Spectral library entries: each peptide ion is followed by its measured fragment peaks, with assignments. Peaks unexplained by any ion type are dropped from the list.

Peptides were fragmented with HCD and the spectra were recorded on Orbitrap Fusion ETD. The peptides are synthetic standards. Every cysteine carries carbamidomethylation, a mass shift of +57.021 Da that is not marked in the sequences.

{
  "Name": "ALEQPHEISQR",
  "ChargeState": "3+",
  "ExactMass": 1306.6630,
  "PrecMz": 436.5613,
  "moz": [101.071, 102.055, 110.071, 157.133, 175.119, 185.128, 207.124, 215.138, 235.119, 240.097, 243.133, 258.108, 267.108, 303.177, 346.150, 364.159, 371.192, 385.200, 424.721, 433.727, 488.751, 489.245, 492.219, 497.759, 503.294, 553.272, 562.278, 614.325, 618.819, 632.335, 769.394, 849.417, 866.447],
  "RelativeIntensity": [3, 5, 3, 78, 5, 18, 4, 5, 16, 15, 4, 11, 2, 2, 1, 4, 2, 39, 6, 100, 17, 26, 2, 3, 21, 41, 22, 2, 10, 37, 18, 2, 65],
  "ion": ["imm. Q", "imm. E", "imm. H", "a(2)+", "y(1)+", "b(2)+", "internal PH-CO", "internal LE-CO", "internal PH", "internal EQ-H2O", "internal LE", "internal EQ", "internal HE", "y(2)+", "internal PHE-H2O", "internal PHE", "internal LEQ", "y(6)++", "y(7)-H2O++", "y(7)++", "y(8)-H2O++", "y(8)-NH3++", "internal EQPH", "y(8)++", "y(4)+", "y(9)-H2O++", "y(9)++", "y(5)-H2O+", "y(10)++", "y(5)+", "y(6)+", "y(7)-NH3+", "y(7)+"]
}
P(correct): 0.99